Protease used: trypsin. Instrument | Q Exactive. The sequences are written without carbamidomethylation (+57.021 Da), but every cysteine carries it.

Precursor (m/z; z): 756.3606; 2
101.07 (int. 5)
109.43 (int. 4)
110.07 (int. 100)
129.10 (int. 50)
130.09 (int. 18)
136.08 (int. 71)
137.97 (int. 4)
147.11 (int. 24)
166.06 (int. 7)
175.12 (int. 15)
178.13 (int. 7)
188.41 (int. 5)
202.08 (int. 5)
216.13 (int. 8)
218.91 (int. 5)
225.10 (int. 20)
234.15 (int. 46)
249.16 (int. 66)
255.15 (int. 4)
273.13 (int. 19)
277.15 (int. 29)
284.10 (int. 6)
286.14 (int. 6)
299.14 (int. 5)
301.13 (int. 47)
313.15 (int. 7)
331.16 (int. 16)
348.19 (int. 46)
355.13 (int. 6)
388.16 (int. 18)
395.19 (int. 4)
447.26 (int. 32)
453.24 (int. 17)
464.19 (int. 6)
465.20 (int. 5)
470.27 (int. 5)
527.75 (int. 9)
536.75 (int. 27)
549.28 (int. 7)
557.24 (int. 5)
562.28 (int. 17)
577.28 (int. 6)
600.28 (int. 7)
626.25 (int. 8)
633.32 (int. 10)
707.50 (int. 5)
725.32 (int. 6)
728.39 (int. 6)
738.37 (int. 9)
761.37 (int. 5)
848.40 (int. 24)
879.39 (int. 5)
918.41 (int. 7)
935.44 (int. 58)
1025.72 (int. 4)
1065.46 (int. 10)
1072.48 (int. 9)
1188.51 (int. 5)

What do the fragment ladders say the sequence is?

Precursor: m/z 756.3606; charge: 2+; neutral mass: 1510.707 Da.

From a start of water plus a proton (19.018), the y ions read from the C-terminal end:
y1 147.11: +128.09 = K
y2 234.15: +87.04 = S
y3 348.19: +114.04 = N
y4 447.26: +99.07 = V
y5 562.28: +115.02 = D
y6 633.32: +71.04 = A
y7 761.37: +128.05 = Q
y8 848.40: +87.03 = S
y9 935.44: +87.04 = S
y10 1072.48: +137.04 = H
Subtracting the last y ion from MH+: 439.23 = a gap (residues unknown)

b ions, from the N-terminus, starting at a proton (1.007):
b2 277.15: +276.14 = possibly L/I + Y
b4 577.28: +300.13 = possibly H + Y, or N + W
b ion 879.39: +302.11 = a gap (residues unknown)
b ion 1065.46: +186.07 = possibly W, or A + D, or E + G

The complement of y 1072.48 lies 163.09 from b 277.15: Y

Putting the steps together: {276.14}YHSSQADVNSK. This is not a full sequence.

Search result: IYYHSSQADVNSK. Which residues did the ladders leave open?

Gap 276.14 -> IY (276.147)
Total: 1510.705 Da calculated, 1510.707 Da from the precursor.

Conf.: near certain
Labelled peaks:
* 101.07 = Q immonium
* 110.07 = H immonium
* 129.10 = y1-H2O
* 130.09 = y1-NH3
* 136.08 = Y immonium
* 147.11 = y1
* 202.08 = int NS
* 216.13 = y2-H2O
* 225.10 = int HS
* 234.15 = y2
* 249.16 = a2
* 273.13 = int YH-CO
* 277.15 = b2
* 286.14 = int ADV
* 301.13 = int YH
* 331.16 = y3-NH3
* 348.19 = y3
* 388.16 = int YHS
* 447.26 = y4
* 464.19 = int YYH
* 527.75 = y10-H2O++
* 536.75 = y10++
* 549.28 = a4
* 562.28 = y5
* 577.28 = b4
* 633.32 = y6
* 761.37 = y7
* 848.40 = y8
* 879.39 = b7
* 918.41 = y9-NH3
* 935.44 = y9
* 1065.46 = b9
* 1072.48 = y10